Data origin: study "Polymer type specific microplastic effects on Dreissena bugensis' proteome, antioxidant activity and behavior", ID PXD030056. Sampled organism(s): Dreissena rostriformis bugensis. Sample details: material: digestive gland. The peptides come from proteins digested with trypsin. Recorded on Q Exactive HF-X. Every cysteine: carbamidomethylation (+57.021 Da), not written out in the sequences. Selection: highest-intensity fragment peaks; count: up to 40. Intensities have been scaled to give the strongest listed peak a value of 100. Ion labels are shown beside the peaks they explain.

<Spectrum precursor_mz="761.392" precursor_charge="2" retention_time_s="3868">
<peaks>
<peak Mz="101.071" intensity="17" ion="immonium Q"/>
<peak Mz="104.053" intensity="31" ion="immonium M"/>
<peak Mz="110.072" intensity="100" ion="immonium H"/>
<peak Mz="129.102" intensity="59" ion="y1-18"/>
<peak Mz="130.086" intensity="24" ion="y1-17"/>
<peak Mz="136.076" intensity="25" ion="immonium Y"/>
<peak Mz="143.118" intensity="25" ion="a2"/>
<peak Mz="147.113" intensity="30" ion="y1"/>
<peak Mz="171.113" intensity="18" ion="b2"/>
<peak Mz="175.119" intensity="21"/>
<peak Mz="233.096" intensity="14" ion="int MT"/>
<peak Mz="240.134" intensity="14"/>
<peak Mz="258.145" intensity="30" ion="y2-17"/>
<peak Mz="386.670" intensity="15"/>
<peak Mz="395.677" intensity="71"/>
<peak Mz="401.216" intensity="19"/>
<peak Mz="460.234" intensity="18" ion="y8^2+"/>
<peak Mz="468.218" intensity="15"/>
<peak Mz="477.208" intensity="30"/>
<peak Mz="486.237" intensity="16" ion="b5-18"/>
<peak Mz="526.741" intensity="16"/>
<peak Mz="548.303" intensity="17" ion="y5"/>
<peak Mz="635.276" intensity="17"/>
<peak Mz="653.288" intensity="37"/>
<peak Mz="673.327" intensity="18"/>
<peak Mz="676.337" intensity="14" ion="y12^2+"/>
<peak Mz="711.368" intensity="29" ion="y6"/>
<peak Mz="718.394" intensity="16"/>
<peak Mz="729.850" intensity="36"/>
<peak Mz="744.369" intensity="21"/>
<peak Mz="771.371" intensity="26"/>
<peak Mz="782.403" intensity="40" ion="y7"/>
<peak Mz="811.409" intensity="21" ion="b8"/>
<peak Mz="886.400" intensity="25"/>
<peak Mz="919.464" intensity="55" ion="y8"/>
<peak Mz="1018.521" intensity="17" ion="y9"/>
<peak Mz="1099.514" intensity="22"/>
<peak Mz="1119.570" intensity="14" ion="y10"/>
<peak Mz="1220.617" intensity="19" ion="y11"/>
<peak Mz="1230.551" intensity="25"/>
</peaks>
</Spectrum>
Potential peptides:
1. GLMTTVHAYTATQK [0.99]
PTMs: none | Molecular formula: C66H108N18O21S | Monoisotopic mass: 1520.7657 Da | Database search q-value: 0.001 | Neutral mass: 1520.769 Da | Order not shown by the fragments: G1-L2, T10-Q13